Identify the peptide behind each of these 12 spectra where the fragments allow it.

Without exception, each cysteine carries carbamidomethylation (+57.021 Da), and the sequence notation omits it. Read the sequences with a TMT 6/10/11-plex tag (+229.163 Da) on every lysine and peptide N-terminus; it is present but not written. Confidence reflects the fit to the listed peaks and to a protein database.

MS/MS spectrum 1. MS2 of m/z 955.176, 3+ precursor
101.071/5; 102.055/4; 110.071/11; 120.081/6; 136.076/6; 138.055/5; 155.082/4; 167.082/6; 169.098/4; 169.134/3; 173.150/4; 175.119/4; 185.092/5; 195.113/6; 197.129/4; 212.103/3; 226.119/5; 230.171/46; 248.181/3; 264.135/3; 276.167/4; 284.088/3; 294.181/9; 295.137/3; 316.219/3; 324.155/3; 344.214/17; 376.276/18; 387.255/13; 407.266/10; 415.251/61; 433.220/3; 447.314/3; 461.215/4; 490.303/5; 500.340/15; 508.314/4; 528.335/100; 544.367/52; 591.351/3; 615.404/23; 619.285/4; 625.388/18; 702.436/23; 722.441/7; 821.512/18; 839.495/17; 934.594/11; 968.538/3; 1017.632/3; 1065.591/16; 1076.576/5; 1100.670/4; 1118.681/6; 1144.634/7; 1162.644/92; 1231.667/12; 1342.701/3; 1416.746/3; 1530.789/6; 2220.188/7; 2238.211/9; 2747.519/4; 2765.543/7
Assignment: NALPPVLTTVNGQS(ph)PPEHSAPAK [0.99]
Bond coverage: 16 of 22
Protein: La-related protein 1 (LARP1, Q6PKG0)
Fragment matches: 376.276 y1, 447.314 y2, 544.367 y3, 615.404 y4, 702.436 y5, 839.495 y6, 968.538 y7, 1065.591 y8, 1162.644 y9, 344.214 b1, 415.251 b2, 528.335 b3, 625.388 b4, 722.441 b5, 821.512 b6, 934.594 b7, 1144.634 y9-H2O, 1231.667 y10-H3PO4, 1416.746 y12-H3PO4, 1530.789 y13-H3PO4, 2238.211 y20-H3PO4, 1017.632 b8-H2O, 1118.681 b9-H2O, 316.219 a1, 387.255 a2, 500.340 a3, 169.098 int(AP), 169.134 int(PV-CO), 195.113 int(PP), 197.129 int(PV), 294.181 int(PPV), 324.155 int(PPE), 407.266 int(LPPV), 461.215 int(PPEH), 508.314 int(PPVLT), 619.285 int(PPEHSA), 101.071 immonium Q, 102.055 immonium E, 110.071 immonium H, 230.171 whole tag

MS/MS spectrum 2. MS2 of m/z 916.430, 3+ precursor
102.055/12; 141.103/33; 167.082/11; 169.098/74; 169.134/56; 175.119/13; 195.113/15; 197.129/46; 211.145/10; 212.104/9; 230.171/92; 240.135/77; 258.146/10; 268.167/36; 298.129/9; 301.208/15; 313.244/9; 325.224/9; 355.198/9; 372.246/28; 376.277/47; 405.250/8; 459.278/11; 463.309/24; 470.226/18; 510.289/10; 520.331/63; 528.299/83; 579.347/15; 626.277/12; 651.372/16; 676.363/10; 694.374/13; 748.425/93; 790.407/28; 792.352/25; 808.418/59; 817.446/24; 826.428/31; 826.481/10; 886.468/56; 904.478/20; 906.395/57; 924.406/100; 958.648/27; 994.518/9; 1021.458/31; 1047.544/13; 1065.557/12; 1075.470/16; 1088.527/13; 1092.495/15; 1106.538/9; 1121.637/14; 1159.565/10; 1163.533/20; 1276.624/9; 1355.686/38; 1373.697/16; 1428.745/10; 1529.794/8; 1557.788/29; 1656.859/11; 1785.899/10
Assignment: AASS(ph)PSNPAALPVASDSS(ph)PMGSK [0.90]
Bond coverage: 14 of 22
Protein: Retinoic acid-induced protein 1 (RAI1, Q7Z5J4)
Fragment matches: 376.277 y1, 463.309 y2, 520.331 y3, 651.372 y4, 748.425 y5, 301.208 b1, 372.246 b2, 459.278 b3, 626.277 b4, 924.406 b7, 1021.458 b8, 1092.495 b9, 1163.533 b10, 1276.624 b11, 817.446 y6-H3PO4, 904.478 y7-H3PO4, 1106.538 y9-H3PO4, 1373.697 y12-H3PO4, 528.299 b4-H3PO4, 792.352 b6-H2O, 826.428 b7-H3PO4, 906.395 b7-H2O, 994.518 b9-H3PO4, 1075.470 b9-NH3, 1065.557 b10-H3PO4, 141.103 int(PA-CO), 169.098 int(PA), 169.134 int(PV-CO), 197.129 int(PV), 211.145 int(LP), 212.104 int(NP), 240.135 int(PAA), 258.146 int(VAS), 268.167 int(PVA), 355.198 int(PVAS), 470.226 int(PVASD), 230.171 whole tag

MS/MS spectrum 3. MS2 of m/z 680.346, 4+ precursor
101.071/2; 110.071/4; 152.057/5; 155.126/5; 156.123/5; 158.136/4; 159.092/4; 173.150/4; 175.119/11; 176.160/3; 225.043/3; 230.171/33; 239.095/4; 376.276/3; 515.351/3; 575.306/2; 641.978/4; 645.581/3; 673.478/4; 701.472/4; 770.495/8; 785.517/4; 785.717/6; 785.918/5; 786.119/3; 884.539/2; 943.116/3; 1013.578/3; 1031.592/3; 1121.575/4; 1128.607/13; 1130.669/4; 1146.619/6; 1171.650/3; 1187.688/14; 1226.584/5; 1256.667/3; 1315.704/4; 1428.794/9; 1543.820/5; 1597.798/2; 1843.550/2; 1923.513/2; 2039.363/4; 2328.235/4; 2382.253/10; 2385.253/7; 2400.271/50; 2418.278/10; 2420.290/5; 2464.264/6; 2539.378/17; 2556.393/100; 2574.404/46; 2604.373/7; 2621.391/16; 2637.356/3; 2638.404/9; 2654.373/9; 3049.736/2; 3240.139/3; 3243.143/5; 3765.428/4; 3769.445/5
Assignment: NKS(ph)NEDQSM(ox)GNWQIKR [0.85]; else another sequence or form [0.15]
Bond coverage: 4 of 15
Protein: Prelamin-A/C (LMNA, P02545)
Fragment matches: 175.119 y1, 1130.669 y7, 701.472 b2, 1226.584 b6, 515.351 y2-NH3, 1428.794 y10-CH4SO, 1543.820 y11-CH4SO, 770.495 b3-H3PO4, 884.539 b4-H3PO4, 1013.578 b5-H3PO4, 1128.607 b6-H3PO4, 1256.667 b7-H3PO4, 673.478 a2, 101.071 immonium Q, 159.092 immonium W, 230.171 whole tag

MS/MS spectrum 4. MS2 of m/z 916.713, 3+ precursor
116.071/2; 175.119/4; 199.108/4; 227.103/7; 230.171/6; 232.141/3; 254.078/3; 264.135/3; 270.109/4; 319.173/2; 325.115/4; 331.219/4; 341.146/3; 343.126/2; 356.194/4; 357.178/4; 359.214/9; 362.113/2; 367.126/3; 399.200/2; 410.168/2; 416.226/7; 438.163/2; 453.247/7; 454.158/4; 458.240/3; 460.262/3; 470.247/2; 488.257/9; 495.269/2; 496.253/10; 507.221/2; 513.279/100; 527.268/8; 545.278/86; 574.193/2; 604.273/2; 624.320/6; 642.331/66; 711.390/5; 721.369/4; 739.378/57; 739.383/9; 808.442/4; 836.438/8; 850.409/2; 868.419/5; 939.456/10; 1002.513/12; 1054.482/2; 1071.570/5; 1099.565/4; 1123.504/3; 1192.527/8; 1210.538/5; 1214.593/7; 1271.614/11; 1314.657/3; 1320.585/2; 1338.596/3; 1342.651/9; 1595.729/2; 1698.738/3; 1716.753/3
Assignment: EEGPPPPS(ph)PDGASS(ph)DAEPEPPSGR [0.75]; else EEGPPPPS(ph)PDGAS(ph)SDAEPEPPSGR [0.25]
Localization is not certain.
Protein: Structural maintenance of chromosomes protein 4 (SMC4, Q9NTJ3)
Fragment matches, assuming the first: 175.119 y1, 232.141 y2, 319.173 y3, 416.226 y4, 513.279 y5, 739.378 y7, 868.419 y8, 939.456 y9, 1054.482 y10, 359.214 b1, 488.257 b2, 545.278 b3, 642.331 b4, 739.383 b5, 836.438 b6, 399.200 y4-NH3, 495.269 y5-H2O, 496.253 y5-NH3, 850.409 y8-H2O, 1123.504 y11-H3PO4, 1210.538 y12-H3PO4, 1338.596 y14-H3PO4, 470.247 b2-H2O, 527.268 b3-H2O, 624.320 b4-H2O, 721.369 b5-H2O, 1002.513 b8-H3PO4, 1099.565 b9-H3PO4, 1214.593 b10-H3PO4, 1271.614 b11-H3PO4, 1342.651 b12-H3PO4, 331.219 a1, 460.262 a2, 711.390 a5, 808.442 a6, 199.108 int(EP-CO), 227.103 int(EP), 270.109 int(PDG), 341.146 int(PDGA), 362.113 int(PPS(ph)), 574.193 int(PPS(ph)PD), 230.171 whole tag

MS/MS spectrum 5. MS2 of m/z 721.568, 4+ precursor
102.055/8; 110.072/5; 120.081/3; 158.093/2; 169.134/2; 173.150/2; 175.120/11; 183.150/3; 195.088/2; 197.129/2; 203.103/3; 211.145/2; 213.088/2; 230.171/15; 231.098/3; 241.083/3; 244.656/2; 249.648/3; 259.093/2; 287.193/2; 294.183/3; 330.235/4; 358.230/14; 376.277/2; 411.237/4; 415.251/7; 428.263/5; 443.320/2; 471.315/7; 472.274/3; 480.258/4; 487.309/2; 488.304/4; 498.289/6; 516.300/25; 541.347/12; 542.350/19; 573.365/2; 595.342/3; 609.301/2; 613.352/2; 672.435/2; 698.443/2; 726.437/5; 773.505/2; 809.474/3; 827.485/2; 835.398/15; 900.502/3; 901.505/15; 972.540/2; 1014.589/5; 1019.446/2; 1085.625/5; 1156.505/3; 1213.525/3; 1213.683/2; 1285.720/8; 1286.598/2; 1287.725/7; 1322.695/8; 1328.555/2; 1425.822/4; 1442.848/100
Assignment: GQTPLTEGSEDLDGHS(ph)DPEESFAR [0.98]
Bond coverage: 10 of 23
Protein: Reticulophagy regulator 3 (RETREG3, Q86VR2)
Fragment matches: 175.120 y1, 480.258 y4, 609.301 y5, 835.398 y7, 287.193 b1, 415.251 b2, 516.300 b3, 613.352 b4, 726.437 b5, 827.485 b6, 158.093 y1-NH3, 1019.446 y9-H3PO4, 1156.505 y10-H3PO4, 1213.525 y11-H3PO4, 1328.555 y12-H3PO4, 498.289 b3-H2O, 595.342 b4-H2O, 809.474 b6-H2O, 488.304 a3, 698.443 a5, 102.055 immonium E, 110.072 immonium H, 120.081 immonium F, 230.171 whole tag

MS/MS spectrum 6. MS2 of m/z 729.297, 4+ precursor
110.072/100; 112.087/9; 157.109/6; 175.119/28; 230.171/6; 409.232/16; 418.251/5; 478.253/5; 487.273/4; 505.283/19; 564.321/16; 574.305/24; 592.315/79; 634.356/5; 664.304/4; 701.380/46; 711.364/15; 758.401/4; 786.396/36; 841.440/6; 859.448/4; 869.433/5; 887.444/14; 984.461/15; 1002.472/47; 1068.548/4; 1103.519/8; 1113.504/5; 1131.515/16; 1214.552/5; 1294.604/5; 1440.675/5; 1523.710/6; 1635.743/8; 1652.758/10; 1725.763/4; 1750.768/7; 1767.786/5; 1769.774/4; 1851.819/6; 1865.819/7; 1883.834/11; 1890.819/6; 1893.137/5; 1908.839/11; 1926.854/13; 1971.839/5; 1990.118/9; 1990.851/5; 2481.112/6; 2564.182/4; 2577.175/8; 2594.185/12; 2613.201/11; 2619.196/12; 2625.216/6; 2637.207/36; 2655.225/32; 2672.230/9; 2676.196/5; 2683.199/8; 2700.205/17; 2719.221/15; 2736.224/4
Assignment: STSSHGTDEM(ox)ESSS(ph)YRDRS(ph)PHR [0.35]; else STSSHGTDEM(ox)ES(ph)SSYRDRS(ph)PHR [0.25]; else STSSHGTDEM(ox)ESS(ph)SYRDRS(ph)PHR [0.25]; else STSSHGTDEM(ox)ESSSY(ph)RDRS(ph)PHR [0.10]
Localization is not certain.
Protein: PHD finger protein 6 (PHF6, Q8IWS0)
Fragment matches, assuming the first: 175.119 y1, 409.232 y3, 418.251 b2, 505.283 b3, 592.315 b4, 786.396 b6, 887.444 b7, 1002.472 b8, 1131.515 b9, 157.109 y1-H2O, 478.253 y4-H3PO4, 634.356 y5-H3PO4, 1068.548 y8-H3PO4, 487.273 b3-H2O, 574.305 b4-H2O, 711.364 b5-H2O, 869.433 b7-H2O, 984.461 b8-H2O, 1113.504 b9-H2O, 1214.552 b10-CH4SO, 564.321 a4, 758.401 a6, 859.448 a7, 1103.519 a9, 110.072 immonium H, 112.087 immonium R-NH3, 230.171 whole tag

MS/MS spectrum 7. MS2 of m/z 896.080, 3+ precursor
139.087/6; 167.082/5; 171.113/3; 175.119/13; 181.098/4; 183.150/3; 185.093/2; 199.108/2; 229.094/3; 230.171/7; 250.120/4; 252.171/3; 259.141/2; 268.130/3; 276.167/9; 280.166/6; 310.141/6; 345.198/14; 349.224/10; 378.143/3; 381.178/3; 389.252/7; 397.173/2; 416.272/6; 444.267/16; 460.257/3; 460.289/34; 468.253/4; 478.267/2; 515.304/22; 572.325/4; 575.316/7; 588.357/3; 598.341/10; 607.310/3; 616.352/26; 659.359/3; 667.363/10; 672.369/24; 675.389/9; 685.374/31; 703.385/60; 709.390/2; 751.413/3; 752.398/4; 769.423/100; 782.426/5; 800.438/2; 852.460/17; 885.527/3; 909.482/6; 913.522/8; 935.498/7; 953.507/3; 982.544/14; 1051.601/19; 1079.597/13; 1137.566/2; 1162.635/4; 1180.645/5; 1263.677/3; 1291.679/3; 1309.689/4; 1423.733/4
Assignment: DVATSPIS(ph)PTENNTT(ph)PPDALTR [0.95]
Bond coverage: 14 of 21
Protein: Serine/threonine-protein kinase PAK 1 (PAK1, Q13153)
Fragment matches: 175.119 y1, 276.167 y2, 389.252 y3, 460.289 y4, 575.316 y5, 672.369 y6, 769.423 y7, 345.198 b1, 444.267 b2, 515.304 b3, 616.352 b4, 703.385 b5, 800.438 b6, 913.522 b7, 259.141 y2-NH3, 751.413 y7-H2O, 752.398 y7-NH3, 852.460 y8-H3PO4, 953.507 y9-H3PO4, 598.341 b4-H2O, 685.374 b5-H2O, 782.426 b6-H2O, 982.544 b8-H3PO4, 1079.597 b9-H3PO4, 1180.645 b10-H3PO4, 1309.689 b11-H3PO4, 1423.733 b12-H3PO4, 416.272 a2, 588.357 a4, 675.389 a5, 885.527 a7, 167.082 int(SP-H2O), 171.113 int(VA), 181.098 int(PT-H2O), 185.093 int(SP), 199.108 int(PT), 229.094 int(NN), 310.141 int(PPD), 378.143 int(PIS(ph)), 381.178 int(PPDA), 230.171 whole tag

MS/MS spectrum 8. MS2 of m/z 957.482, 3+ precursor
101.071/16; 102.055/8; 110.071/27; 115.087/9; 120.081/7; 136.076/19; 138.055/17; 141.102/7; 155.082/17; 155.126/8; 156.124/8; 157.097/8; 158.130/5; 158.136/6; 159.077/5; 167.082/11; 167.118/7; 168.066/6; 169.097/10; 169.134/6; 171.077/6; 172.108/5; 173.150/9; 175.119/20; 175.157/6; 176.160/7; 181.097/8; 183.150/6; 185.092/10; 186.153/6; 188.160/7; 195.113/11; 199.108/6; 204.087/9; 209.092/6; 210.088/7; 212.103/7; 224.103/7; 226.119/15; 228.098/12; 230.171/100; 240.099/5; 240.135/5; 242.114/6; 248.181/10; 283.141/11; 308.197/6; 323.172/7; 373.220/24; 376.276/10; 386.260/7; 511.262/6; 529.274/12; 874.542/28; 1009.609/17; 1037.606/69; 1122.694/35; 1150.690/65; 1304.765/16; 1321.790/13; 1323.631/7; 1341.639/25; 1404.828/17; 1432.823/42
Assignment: TGKEYIPGQPPLSQSSDSS(ph)PTR [0.75]; else TGKEYIPGQPPLSQSSDS(ph)SPTR [0.10]; else another sequence or form [0.15]
Localization is not certain.
Protein: Bifunctional glutamate/proline--tRNA ligase (EPRS1, P07814)
Fragment matches, assuming the first: 175.119 y1, 373.220 y3, 874.542 b4, 1037.606 b5, 1150.690 b6, 1304.765 b8, 1432.823 b9, 529.274 y5-H3PO4, 1009.609 a5, 1122.694 a6, 1404.828 a9, 283.141 int(PGQ), 308.197 int(PPL), 323.172 int(QPP), 101.071 immonium Q, 102.055 immonium E, 136.076 immonium Y, 230.171 whole tag

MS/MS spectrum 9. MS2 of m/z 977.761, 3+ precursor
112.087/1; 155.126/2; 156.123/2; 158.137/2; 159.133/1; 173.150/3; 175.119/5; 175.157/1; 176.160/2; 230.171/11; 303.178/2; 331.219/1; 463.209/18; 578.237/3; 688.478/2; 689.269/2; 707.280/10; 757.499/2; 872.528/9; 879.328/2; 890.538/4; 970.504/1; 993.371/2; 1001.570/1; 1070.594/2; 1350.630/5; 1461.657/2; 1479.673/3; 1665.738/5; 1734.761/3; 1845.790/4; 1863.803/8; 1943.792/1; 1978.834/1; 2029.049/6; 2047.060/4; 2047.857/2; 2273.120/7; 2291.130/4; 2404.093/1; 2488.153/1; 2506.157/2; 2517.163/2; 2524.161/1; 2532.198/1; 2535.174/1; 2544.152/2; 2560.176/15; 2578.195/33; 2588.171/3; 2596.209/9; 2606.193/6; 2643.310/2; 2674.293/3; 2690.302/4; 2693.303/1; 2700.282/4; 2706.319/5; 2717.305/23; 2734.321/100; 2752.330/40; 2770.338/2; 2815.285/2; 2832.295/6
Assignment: TKS(ph)DES(ph)GEEKNGDEDCQR [0.99]
Bond coverage: 13 of 17
Protein: La-related protein 1 (LARP1, Q6PKG0)
Fragment matches: 175.119 y1, 303.178 y2, 463.209 y3, 578.237 y4, 707.280 y5, 879.328 y7, 993.371 y8, 1350.630 y9, 1479.673 y10, 1665.738 y12, 331.219 b1, 688.478 b2, 970.504 b4, 689.269 y5-H2O, 1461.657 y10-H2O, 1734.761 y13-H3PO4, 1863.803 y14-H3PO4, 1978.834 y15-H3PO4, 757.499 b3-H3PO4, 872.528 b4-H3PO4, 1001.570 b5-H3PO4, 112.087 immonium R-NH3, 230.171 whole tag

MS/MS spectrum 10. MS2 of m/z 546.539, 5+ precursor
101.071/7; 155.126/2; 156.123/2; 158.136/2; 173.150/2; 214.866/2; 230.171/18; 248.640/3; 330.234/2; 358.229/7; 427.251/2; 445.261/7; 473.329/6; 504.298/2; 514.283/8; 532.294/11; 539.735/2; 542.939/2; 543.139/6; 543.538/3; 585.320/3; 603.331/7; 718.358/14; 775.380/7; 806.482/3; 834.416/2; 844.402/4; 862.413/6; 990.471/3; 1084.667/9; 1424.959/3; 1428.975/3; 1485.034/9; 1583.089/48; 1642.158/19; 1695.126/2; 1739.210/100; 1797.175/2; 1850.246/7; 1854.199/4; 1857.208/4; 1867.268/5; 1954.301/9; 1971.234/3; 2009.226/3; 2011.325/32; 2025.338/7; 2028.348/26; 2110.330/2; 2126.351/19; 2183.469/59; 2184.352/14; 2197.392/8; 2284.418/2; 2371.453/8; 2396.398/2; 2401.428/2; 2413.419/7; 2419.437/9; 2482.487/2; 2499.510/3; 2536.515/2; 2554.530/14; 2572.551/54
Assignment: QSSADGSQPPKKKPK [0.99]
Bond coverage: 10 of 14
Protein: Retinoblastoma-binding protein 5 (RBBP5, Q15291)
Fragment matches: 473.329 y2, 1642.158 y6, 1739.210 y7, 1867.268 y8, 1954.301 y9, 2011.325 y10, 2126.351 y11, 2197.392 y12, 2284.418 y13, 2371.453 y14, 358.229 b1, 445.261 b2, 532.294 b3, 603.331 b4, 718.358 b5, 775.380 b6, 862.413 b7, 990.471 b8, 1850.246 y8-NH3, 427.251 b2-H2O, 514.283 b3-H2O, 585.320 b4-H2O, 844.402 b7-H2O, 330.234 a1, 504.298 a3, 834.416 a7, 542.939 parent-H2O^5+, 543.139 parent-NH3^5+, 101.071 immonium Q, 230.171 whole tag

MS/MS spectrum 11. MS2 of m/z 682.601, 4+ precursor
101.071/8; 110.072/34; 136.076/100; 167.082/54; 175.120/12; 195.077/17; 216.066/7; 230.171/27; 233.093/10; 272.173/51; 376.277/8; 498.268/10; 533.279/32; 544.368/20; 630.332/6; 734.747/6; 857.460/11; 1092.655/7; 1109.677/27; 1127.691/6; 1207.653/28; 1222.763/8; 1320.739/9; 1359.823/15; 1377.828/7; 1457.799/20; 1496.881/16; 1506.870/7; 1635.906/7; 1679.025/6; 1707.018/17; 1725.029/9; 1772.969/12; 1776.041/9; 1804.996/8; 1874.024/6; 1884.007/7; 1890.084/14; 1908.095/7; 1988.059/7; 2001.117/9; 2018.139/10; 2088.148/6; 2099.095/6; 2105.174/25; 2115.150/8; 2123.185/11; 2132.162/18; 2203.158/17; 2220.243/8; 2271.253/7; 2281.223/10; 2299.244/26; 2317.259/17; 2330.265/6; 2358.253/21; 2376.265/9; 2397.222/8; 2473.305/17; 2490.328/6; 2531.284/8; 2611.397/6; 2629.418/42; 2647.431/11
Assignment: SSEPVQHEESIRKPS(ph)PEPR [0.80]; else SSEPVQHEES(ph)IRKPSPEPR [0.20]
Localization is not certain.
Protein: Tight junction protein 2 (TJP2, Q9UDY2)
Fragment matches, assuming the first: 175.120 y1, 272.173 y2, 498.268 y4, 533.279 b3, 630.332 b4, 857.460 b6, 1377.828 y10-H3PO4, 1457.799 y10-H2O, 1506.870 y11-H3PO4, 1635.906 y12-H3PO4, 1772.969 y13-H3PO4, 2132.162 b15-H3PO4, 2358.253 b17-H3PO4, 101.071 immonium Q, 110.072 immonium H, 230.171 whole tag

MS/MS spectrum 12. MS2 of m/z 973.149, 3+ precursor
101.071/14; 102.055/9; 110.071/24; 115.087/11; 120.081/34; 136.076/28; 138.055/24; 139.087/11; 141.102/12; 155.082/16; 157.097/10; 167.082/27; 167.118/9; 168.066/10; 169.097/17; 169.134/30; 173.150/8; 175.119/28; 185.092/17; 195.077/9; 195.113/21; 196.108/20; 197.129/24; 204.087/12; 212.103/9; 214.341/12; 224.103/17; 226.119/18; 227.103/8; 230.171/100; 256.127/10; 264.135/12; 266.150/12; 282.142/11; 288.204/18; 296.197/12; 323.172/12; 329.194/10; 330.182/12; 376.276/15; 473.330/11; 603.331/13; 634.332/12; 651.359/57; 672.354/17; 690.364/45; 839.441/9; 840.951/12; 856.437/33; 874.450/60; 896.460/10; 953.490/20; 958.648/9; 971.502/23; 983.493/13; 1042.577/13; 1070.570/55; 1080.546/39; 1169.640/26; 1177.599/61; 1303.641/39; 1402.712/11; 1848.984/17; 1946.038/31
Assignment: AGGTSSPSPVVFTVGS(ph)PPSGSTPPQGPR [0.99]
Bond coverage: 14 of 27
Protein: Serine/threonine-protein kinase ULK1 (ULK1, O75385)
Fragment matches: 175.119 y1, 329.194 y3, 651.359 y6, 839.441 y8, 896.460 y9, 983.493 y10, 1080.546 y11, 1177.599 y12, 603.331 b5, 690.364 b6, 874.450 b8, 971.502 b9, 1070.570 b10, 1169.640 b11, 634.332 y6-NH3, 1303.641 y14-H3PO4, 1402.712 y15-H3PO4, 672.354 b6-H2O, 856.437 b8-H2O, 953.490 b9-H2O, 1042.577 a10, 155.082 int(GP), 157.097 int(VG), 167.082 int(SP-H2O), 167.118 int(PP-CO), 169.134 int(PV-CO), 185.092 int(SP), 195.113 int(PP), 197.129 int(PV), 226.119 int(PQ), 296.197 int(PVV), 323.172 int(PPQ), 101.071 immonium Q, 120.081 immonium F, 230.171 whole tag

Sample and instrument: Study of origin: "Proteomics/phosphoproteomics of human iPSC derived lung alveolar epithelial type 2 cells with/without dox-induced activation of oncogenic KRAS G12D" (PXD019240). The sample analysed here came from Homo sapiens. Human iPSC-derived alveolar epithelial type 2 cells (iAEC2s) engineered with a doxycycline-inducible oncogenic KRAS G12D cassette were used to model the earliest events of lung adenocarcinoma initiation. Dox-exposed and vehicle-exposed cells were compared by TMT-labelled deep proteomics and phosphoproteomics; all eight samples were pooled in one TMT set, so every run holds both conditions. The peptides result from digestion with trypsin. Source instrument: Q Exactive HF-X. The software merged each recognised isotope cluster into one peak at charge 1.